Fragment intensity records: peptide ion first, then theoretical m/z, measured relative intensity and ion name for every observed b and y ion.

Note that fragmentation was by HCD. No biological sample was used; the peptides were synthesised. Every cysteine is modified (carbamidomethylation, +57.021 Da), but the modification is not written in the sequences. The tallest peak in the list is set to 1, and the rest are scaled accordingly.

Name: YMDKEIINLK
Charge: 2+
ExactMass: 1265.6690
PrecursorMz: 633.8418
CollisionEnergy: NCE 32
peaks:
- {mz: 147.11, intensity: 0.58, ion: "y1"}
- {mz: 260.20, intensity: 0.37, ion: "y2"}
- {mz: 295.11, intensity: 0.26, ion: "b2"}
- {mz: 334.14, intensity: 0.01, ion: "b5(2+)"}
- {mz: 374.24, intensity: 0.50, ion: "y3"}
- {mz: 390.68, intensity: 0.01, ion: "b6(2+)"}
- {mz: 410.14, intensity: 0.25, ion: "b3"}
- {mz: 429.28, intensity: 0.20, ion: "y7(2+)"}
- {mz: 447.23, intensity: 0.02, ion: "b7(2+)"}
- {mz: 486.79, intensity: 0.51, ion: "y8(2+)"}
- {mz: 487.32, intensity: 0.36, ion: "y4"}
- {mz: 538.23, intensity: 0.12, ion: "b4"}
- {mz: 552.31, intensity: 0.70, ion: "y9(2+)"}
- {mz: 560.79, intensity: 0.01, ion: "b9(2+)"}
- {mz: 600.41, intensity: 0.40, ion: "y5"}
- {mz: 667.28, intensity: 0.26, ion: "b5"}
- {mz: 729.45, intensity: 0.66, ion: "y6"}
- {mz: 780.36, intensity: 0.31, ion: "b6"}
- {mz: 857.55, intensity: 0.38, ion: "y7"}
- {mz: 893.44, intensity: 0.22, ion: "b7"}
- {mz: 972.57, intensity: 1.00, ion: "y8"}
- {mz: 1007.49, intensity: 0.19, ion: "b8"}
- {mz: 1103.61, intensity: 0.15, ion: "y9"}
- {mz: 1120.57, intensity: 0.08, ion: "b9"}

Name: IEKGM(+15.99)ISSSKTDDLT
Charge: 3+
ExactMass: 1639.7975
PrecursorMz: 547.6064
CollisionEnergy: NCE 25
peaks:
- {mz: 120.07, intensity: 1.00, ion: "y1"}
- {mz: 233.15, intensity: 0.05, ion: "y2"}
- {mz: 243.13, intensity: 0.10, ion: "b2"}
- {mz: 288.15, intensity: 0.02, ion: "b5(2+)"}
- {mz: 344.69, intensity: 0.06, ion: "b6(2+)"}
- {mz: 348.18, intensity: 0.01, ion: "y3"}
- {mz: 371.23, intensity: 0.01, ion: "b3"}
- {mz: 388.20, intensity: 0.16, ion: "b7(2+)"}
- {mz: 390.19, intensity: 0.01, ion: "y7(2+)"}
- {mz: 428.25, intensity: 0.01, ion: "b4"}
- {mz: 431.72, intensity: 0.01, ion: "b8(2+)"}
- {mz: 433.71, intensity: 0.01, ion: "y8(2+)"}
- {mz: 475.24, intensity: 0.01, ion: "b9(2+)"}
- {mz: 539.28, intensity: 0.02, ion: "b10(2+)"}
- {mz: 564.25, intensity: 0.01, ion: "y5"}
- {mz: 575.29, intensity: 0.08, ion: "b5"}
- {mz: 589.81, intensity: 0.02, ion: "b11(2+)"}
- {mz: 647.32, intensity: 0.08, ion: "b12(2+)"}
- {mz: 688.37, intensity: 0.11, ion: "b6"}
- {mz: 692.35, intensity: 0.02, ion: "y6"}
- {mz: 699.84, intensity: 0.07, ion: "y13(2+)"}
- {mz: 704.83, intensity: 0.83, ion: "b13(2+)"}
- {mz: 761.38, intensity: 0.77, ion: "b14(2+)"}
- {mz: 764.36, intensity: 0.13, ion: "y14(2+)"}
- {mz: 775.40, intensity: 0.03, ion: "b7"}
- {mz: 779.38, intensity: 0.04, ion: "y7"}
- {mz: 862.43, intensity: 0.02, ion: "b8"}
- {mz: 866.41, intensity: 0.12, ion: "y8"}
- {mz: 949.47, intensity: 0.02, ion: "b9"}
- {mz: 953.44, intensity: 0.04, ion: "y9"}
- {mz: 1077.56, intensity: 0.01, ion: "b10"}
- {mz: 1408.66, intensity: 0.01, ion: "b13"}

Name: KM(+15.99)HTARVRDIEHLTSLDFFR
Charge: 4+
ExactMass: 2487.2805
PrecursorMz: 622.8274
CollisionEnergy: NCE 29
peaks:
- {mz: 175.12, intensity: 0.17, ion: "y1"}
- {mz: 322.19, intensity: 0.02, ion: "y2"}
- {mz: 469.26, intensity: 0.08, ion: "y3"}
- {mz: 497.59, intensity: 0.21, ion: "b12(3+)"}
- {mz: 498.25, intensity: 0.08, ion: "y12(3+)"}
- {mz: 535.29, intensity: 0.11, ion: "b13(3+)"}
- {mz: 556.29, intensity: 0.03, ion: "b9(2+)"}
- {mz: 568.30, intensity: 0.03, ion: "y9(2+)"}
- {mz: 568.97, intensity: 0.07, ion: "b14(3+)"}
- {mz: 584.28, intensity: 0.11, ion: "y4"}
- {mz: 674.02, intensity: 0.04, ion: "b17(3+)"}
- {mz: 677.36, intensity: 0.08, ion: "b11(2+)"}
- {mz: 697.37, intensity: 0.09, ion: "y5"}
- {mz: 738.39, intensity: 0.04, ion: "y18(3+)"}
- {mz: 745.89, intensity: 1.00, ion: "b12(2+)"}
- {mz: 746.88, intensity: 0.12, ion: "y12(2+)"}
- {mz: 784.40, intensity: 0.24, ion: "y6"}
- {mz: 787.40, intensity: 0.09, ion: "y19(3+)"}
- {mz: 802.43, intensity: 0.50, ion: "b13(2+)"}
- {mz: 885.45, intensity: 0.27, ion: "y7"}
- {mz: 998.53, intensity: 0.04, ion: "y8"}